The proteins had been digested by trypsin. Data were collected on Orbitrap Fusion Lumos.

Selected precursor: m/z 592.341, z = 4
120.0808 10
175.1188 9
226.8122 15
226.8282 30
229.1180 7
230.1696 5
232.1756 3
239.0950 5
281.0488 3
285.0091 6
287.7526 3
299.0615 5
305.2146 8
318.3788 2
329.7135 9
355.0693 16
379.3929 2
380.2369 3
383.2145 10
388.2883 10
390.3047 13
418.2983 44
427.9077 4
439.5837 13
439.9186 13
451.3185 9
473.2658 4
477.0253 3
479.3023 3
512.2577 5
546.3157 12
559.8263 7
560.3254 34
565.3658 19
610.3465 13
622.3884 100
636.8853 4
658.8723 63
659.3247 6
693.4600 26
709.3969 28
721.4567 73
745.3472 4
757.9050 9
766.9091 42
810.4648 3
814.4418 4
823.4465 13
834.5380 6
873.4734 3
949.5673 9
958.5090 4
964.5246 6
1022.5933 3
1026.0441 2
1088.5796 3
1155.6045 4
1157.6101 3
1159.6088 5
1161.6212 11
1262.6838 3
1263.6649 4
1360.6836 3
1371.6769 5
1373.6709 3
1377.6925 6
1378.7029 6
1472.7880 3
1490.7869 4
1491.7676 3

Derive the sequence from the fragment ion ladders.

The uncharged mass of the precursor at m/z 592.341 (4+) is 2365.335 Da.

y ladder as read from the C-terminus, with water plus a proton (19.018) as the base:
y1 175.1188: +156.1010 = R
y3 383.2145: +208.0957 = tentatively A + H, order unknown
y4 512.2577: +129.0432 = E
y5 659.3247: +147.0670 = F
Interval from the last y ion to the full peptide (MH+): 1707.02 = a gap, not read here

With a proton (1.007) as the starting point, the b ladder from the N-terminus reads:
b1 418.2983: +417.2910 = L/I with the terminal +304.21
b2 565.3658: +147.0675 = F
b3 622.3884: +57.0226 = G
b4 721.4567: +99.0683 = V
b5 834.5380: +113.0813 = L/I
b6 949.5673: +115.0293 = D

Between the cleavages of b 949.5673 and y 659.3247, by the precursor mass: 758.46 = a gap, not read here

The steps fix [TMTpro]-LFGVLD{758.46}FE{208.0957}R, where a mass stands for residues that they leave open. L stands for leucine or isoleucine, which have the same mass.

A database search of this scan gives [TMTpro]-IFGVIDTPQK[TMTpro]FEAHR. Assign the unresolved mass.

758.46 = TPQK[TMTpro] (calculated 758.461)
208.0957 = AH (calculated 208.096)
Whole peptide: calculated 2365.340 Da, measured 2365.335.

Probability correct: 99%
Fragment matches: y1 at 175.1188; y3 at 383.2145; y4 at 512.2577; y5 at 659.3247; y6++ at 546.3157; y7++ at 610.3465; y8++ at 658.8723; y8+++ at 439.5837; y9++ at 709.3969; y9+++ at 473.2658; y10++ at 766.9091; y11++ at 823.4465; b1 at 418.2983; b2 at 565.3658; b3 at 622.3884; b4 at 721.4567; b5 at 834.5380; b6 at 949.5673; y10-H2O++ at 757.9050; y11-H2O++ at 814.4418; a1 at 390.3047; a4 at 693.4600; internal ID at 229.1180; Imm-F at 120.0808; intact tag at 305.2146; y8+++ isotope at 439.9186